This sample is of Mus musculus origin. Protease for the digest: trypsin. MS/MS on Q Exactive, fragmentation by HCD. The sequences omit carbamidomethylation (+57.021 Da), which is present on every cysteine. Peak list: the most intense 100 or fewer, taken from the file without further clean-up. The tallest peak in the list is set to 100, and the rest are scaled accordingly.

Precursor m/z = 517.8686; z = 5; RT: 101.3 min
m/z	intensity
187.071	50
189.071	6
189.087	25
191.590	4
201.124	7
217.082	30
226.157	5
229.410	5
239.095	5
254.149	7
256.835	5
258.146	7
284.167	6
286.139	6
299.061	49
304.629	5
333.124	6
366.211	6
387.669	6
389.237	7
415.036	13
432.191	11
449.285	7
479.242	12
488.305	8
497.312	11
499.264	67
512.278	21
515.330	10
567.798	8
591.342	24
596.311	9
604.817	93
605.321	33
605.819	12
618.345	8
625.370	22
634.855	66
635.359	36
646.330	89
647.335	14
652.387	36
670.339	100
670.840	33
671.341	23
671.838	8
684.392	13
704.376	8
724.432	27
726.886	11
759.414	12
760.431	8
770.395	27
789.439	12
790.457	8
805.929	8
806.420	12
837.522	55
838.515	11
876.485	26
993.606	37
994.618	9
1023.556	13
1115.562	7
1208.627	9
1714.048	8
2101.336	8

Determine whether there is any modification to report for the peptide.
Nope.

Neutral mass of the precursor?
Using (m/z − 1.00728) × 5, the mass is 2584.307 Da.

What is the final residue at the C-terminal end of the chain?
Arginine [R].

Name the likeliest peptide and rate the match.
{"QRVDFLSEASIMGQFSHHNIIR": "99%"}

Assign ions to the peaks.
189.071 → int MG
189.087 → int SE-CO
201.124 → int LS
217.082 → int SE
479.242 → b8-H2O^2+
499.264 → b4
512.278 → y8^2+
515.330 → y4
567.798 → y9-NH3^2+
604.817 → y10^2+
605.321 → y10^2+ isotope
605.819 → y10^2+ 2nd isotope
646.330 → b5
647.335 → b5 isotope
652.387 → y5
670.339 → y11^2+
670.840 → y11^2+ isotope
671.341 → y11^2+ 2nd isotope
671.838 → y11^2+ 3rd isotope
726.886 → y12^2+
759.414 → b6
770.395 → y13^2+
876.485 → y7
1023.556 → y8
1208.627 → y10

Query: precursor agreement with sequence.
Error +3.8 ppm vs. calculated m/z 517.8667.

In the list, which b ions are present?
b4, b5 and b6.

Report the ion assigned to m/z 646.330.
m/z 646.330 = b5; the first 5 residues (QRVDF), charge 1+.